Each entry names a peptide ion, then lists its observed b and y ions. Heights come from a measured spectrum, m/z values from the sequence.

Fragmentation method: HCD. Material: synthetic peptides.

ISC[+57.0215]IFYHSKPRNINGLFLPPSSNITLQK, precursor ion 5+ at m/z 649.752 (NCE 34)
147.113 [68] (y1)
201.123 [49] (b2)
275.171 [18] (y2)
361.154 [21] (b3)
388.255 [21] (y3)
402.235 [27] (y7²⁺)
489.303 [44] (y4)
494.277 [15] (y9²⁺)
542.803 [100] (y10²⁺)
596.638 [14] (b15³⁺)
602.387 [9] (y5)
634.333 [9] (b16³⁺)
695.358 [10] (b11²⁺)
716.430 [18] (y6)
803.462 [23] (y7)
890.494 [28] (y8)
894.454 [78] (b15²⁺)
921.429 [16] (b7)
950.996 [92] (b16²⁺)
987.547 [51] (y9)
1015.543 [15] (y26³⁺)
1024.530 [69] (b17²⁺)
1084.600 [17] (y10)

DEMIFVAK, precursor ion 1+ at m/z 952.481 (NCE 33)
147.113 [10] (y1)
218.150 [20] (y2)
245.077 [76] (b2)
317.218 [17] (y3)
376.117 [100] (b3)
464.287 [21] (y4)
489.201 [46] (b4)
577.371 [7] (y5)
636.270 [16] (b5)
837.454 [3] (y7)

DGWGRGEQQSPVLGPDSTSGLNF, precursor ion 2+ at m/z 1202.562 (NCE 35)
166.086 [15] (y1)
280.129 [67] (y2)
359.135 [13] (b3)
393.213 [4] (y3)
416.156 [9] (b4)
537.267 [9] (y5)
572.258 [49] (b5)
599.765 [5] (b11²⁺)
629.279 [14] (b6)
638.314 [6] (y6)
649.300 [4] (b12²⁺)
725.346 [9] (y7)
758.322 [76] (b7)
840.373 [4] (y8)
840.392 [4] (b16²⁺)
886.380 [40] (b8)
937.426 [21] (y9)
994.448 [23] (y10)
1014.439 [62] (b9)
1101.471 [80] (b10)
1107.532 [7] (y11)
1198.524 [13] (b11)
1297.592 [96] (b12)
1303.653 [6] (y13)
1410.676 [100] (b13)
1467.698 [59] (b14)
1564.750 [7] (b15)
1679.777 [26] (b16)
1766.809 [3] (b17)

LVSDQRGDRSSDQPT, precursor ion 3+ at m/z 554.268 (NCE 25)
120.066 [1] (y1)
213.160 [14] (b2)
217.118 [50] (y2)
300.192 [1] (b3)
345.177 [1] (y3)
415.219 [1] (b4)
514.268 [1] (b9²⁺)
557.784 [1] (b10²⁺)
559.763 [1] (y10²⁺)
601.300 [1] (b11²⁺)
623.792 [6] (y11²⁺)
658.813 [21] (b12²⁺)
681.306 [1] (y12²⁺)
722.842 [100] (b13²⁺)
724.822 [51] (y13²⁺)
774.356 [6] (y14²⁺)
790.369 [1] (y7)
871.427 [1] (b8)
962.417 [1] (y9)

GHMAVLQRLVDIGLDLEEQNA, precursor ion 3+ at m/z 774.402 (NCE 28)
195.088 [31] (b2)
204.098 [26] (y2)
326.128 [21] (b3)
332.156 [7] (y3)
397.165 [15] (b4)
447.242 [6] (b8²⁺)
496.234 [18] (b5)
503.784 [12] (b9²⁺)
553.319 [18] (b10²⁺)
590.242 [3] (y5)
609.318 [10] (b6)
610.832 [42] (b11²⁺)
667.374 [32] (b12²⁺)
695.885 [48] (b13²⁺)
737.376 [12] (b7)
752.427 [20] (b14²⁺)
792.915 [3] (y14²⁺)
809.940 [100] (b15²⁺)
866.482 [24] (b16²⁺)
931.004 [32] (b17²⁺)
995.525 [19] (b18²⁺)
1006.561 [8] (b9)
1059.554 [6] (b19²⁺)
1105.630 [22] (b10)
1220.657 [15] (b11)
1333.741 [13] (b12)
1390.762 [3] (b13)
1618.873 [4] (b15)

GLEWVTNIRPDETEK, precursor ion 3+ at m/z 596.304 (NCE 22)
147.113 [1] (y1)
171.113 [32] (b2)
276.155 [1] (y2)
300.155 [14] (b3)
359.666 [1] (y6²⁺)
377.203 [1] (y3)
437.717 [3] (y7²⁺)
486.235 [5] (b4)
494.259 [4] (y8²⁺)
506.246 [1] (y4)
535.293 [1] (b9²⁺)
551.280 [9] (y9²⁺)
585.303 [4] (b5)
601.804 [54] (y10²⁺)
641.333 [1] (b11²⁺)
651.338 [61] (y11²⁺)
686.351 [1] (b6)
718.325 [3] (y6)
744.378 [100] (y12²⁺)
800.394 [8] (b7)
808.899 [75] (y13²⁺)
874.427 [1] (y7)
1202.601 [1] (y10)

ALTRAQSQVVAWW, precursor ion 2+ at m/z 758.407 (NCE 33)
185.128 [4] (b2)
205.097 [29] (y1)
286.176 [1] (b3)
321.190 [2] (b6²⁺)
364.706 [2] (b7²⁺)
391.176 [51] (y2)
428.735 [31] (b8²⁺)
442.277 [5] (b4)
462.214 [3] (y3)
478.270 [43] (b9²⁺)
513.314 [3] (b5)
527.804 [7] (b10²⁺)
561.282 [1] (y4)
563.322 [2] (b11²⁺)
641.373 [10] (b6)
656.362 [13] (b12²⁺)
728.405 [4] (b7)
856.464 [31] (b8)
955.532 [43] (b9)
1054.600 [38] (b10)
1125.637 [100] (b11)
1230.638 [1] (y10)
1311.717 [10] (b12)
1331.686 [1] (y11)

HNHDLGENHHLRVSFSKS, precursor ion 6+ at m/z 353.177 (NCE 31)
106.050 [14] (y1)
161.092 [1] (y3²⁺)
195.088 [41] (b3²⁺)
234.145 [22] (y2)
234.626 [1] (y4²⁺)
252.109 [53] (b2)
252.601 [100] (b4²⁺)
309.143 [18] (b5²⁺)
321.177 [38] (y3)
337.654 [32] (b6²⁺)
389.168 [15] (b3)
402.175 [9] (b7²⁺)
437.902 [1] (y11³⁺)
459.197 [5] (b8²⁺)
462.269 [4] (y8²⁺)
468.245 [3] (y4)
487.568 [4] (b12³⁺)
504.195 [46] (b4)
527.726 [3] (b9²⁺)
530.799 [2] (y9²⁺)
549.601 [1] (b14³⁺)
596.256 [1] (b10²⁺)
617.279 [4] (b5)
674.300 [4] (b6)
803.343 [4] (b7)
917.386 [4] (b8)

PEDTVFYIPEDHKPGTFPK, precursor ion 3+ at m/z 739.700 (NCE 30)
147.113 [20] (y1)
227.103 [45] (b2)
244.166 [49] (y2)
342.130 [59] (b3)
443.177 [28] (b4)
456.259 [17] (y8²⁺)
513.772 [8] (y9²⁺)
542.246 [19] (b5)
626.820 [100] (y11²⁺)
646.356 [68] (y6)
683.362 [23] (y12²⁺)
689.314 [25] (b6)
764.893 [17] (y13²⁺)
838.428 [33] (y14²⁺)
852.377 [15] (b7)
887.962 [8] (y15²⁺)
911.510 [19] (y8)
938.486 [15] (y16²⁺)
965.461 [7] (b8)
995.999 [16] (y17²⁺)
1026.537 [6] (y9)
1060.520 [16] (y18²⁺)
1252.632 [69] (y11)

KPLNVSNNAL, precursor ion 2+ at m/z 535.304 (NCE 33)
132.102 [35] (y1)
203.139 [22] (y2)
226.155 [7] (b2)
317.182 [3] (y3)
320.195 [4] (b6²⁺)
339.239 [14] (b3)
377.216 [6] (b7²⁺)
434.238 [40] (b8²⁺)
453.282 [14] (b4)
469.756 [15] (b9²⁺)
552.350 [51] (b5)
639.382 [25] (b6)
753.425 [78] (b7)
867.468 [100] (b8)
938.505 [30] (b9)

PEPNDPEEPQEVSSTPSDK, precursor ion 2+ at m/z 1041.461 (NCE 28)
147.113 [5] (y1)
227.103 [14] (b2)
262.140 [2] (y2)
349.172 [2] (y3)
446.225 [47] (y4)
547.272 [8] (y5)
553.225 [57] (b5)
634.304 [6] (y6)
650.278 [2] (b6)
721.336 [23] (y7)
765.352 [8] (y14²⁺)
779.321 [5] (b7)
820.405 [7] (y8)
822.865 [4] (y15²⁺)
908.363 [16] (b8)
928.413 [100] (y17²⁺)
949.447 [5] (y9)
1077.506 [2] (y10)
1174.559 [46] (y11)
1262.517 [2] (b11)
1303.601 [7] (y12)
1361.586 [5] (b12)
1432.644 [2] (y13)
1529.697 [45] (y14)
1636.697 [3] (b15)
1644.724 [4] (y15)

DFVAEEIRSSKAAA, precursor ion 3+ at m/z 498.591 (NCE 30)
161.092 [6] (y2)
232.129 [2] (y3)
263.103 [41] (b2)
362.171 [6] (b3)
402.240 [3] (y8²⁺)
466.762 [7] (y9²⁺)
531.283 [24] (y10²⁺)
566.801 [100] (y11²⁺)
616.336 [89] (y12²⁺)
803.473 [2] (y8)
932.516 [3] (y9)
1061.559 [3] (y10)

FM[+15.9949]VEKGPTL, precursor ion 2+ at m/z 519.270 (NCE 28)
132.102 [10] (y1)
233.150 [5] (y2)
295.111 [54] (b2)
330.202 [5] (y3)
354.673 [1] (b6²⁺)
372.219 [1] (y7²⁺)
387.224 [8] (y4)
394.180 [9] (b3)
403.199 [4] (b7²⁺)
445.736 [15] (y8²⁺)
453.723 [8] (b8²⁺)
515.319 [19] (y5)
523.222 [4] (b4)
644.361 [31] (y6)
651.317 [2] (b5)
708.339 [4] (b6)
743.430 [100] (y7)
805.391 [1] (b7)
890.465 [13] (y8)
906.439 [6] (b8)

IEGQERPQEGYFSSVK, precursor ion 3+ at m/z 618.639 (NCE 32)
147.113 [11] (y1)
243.134 [19] (b2)
246.181 [5] (y2)
284.160 [1] (y5²⁺)
300.155 [1] (b3)
333.213 [5] (y3)
420.245 [6] (y4)
562.770 [1] (b10²⁺)
567.314 [4] (y5)
571.280 [1] (y10²⁺)
649.330 [5] (y11²⁺)
713.358 [1] (b6)
713.852 [9] (y12²⁺)
777.881 [4] (y13²⁺)
787.398 [4] (y7)
806.392 [100] (y14²⁺)
870.913 [56] (y15²⁺)
916.441 [1] (y8)
1124.533 [1] (b10)
1141.552 [4] (y10)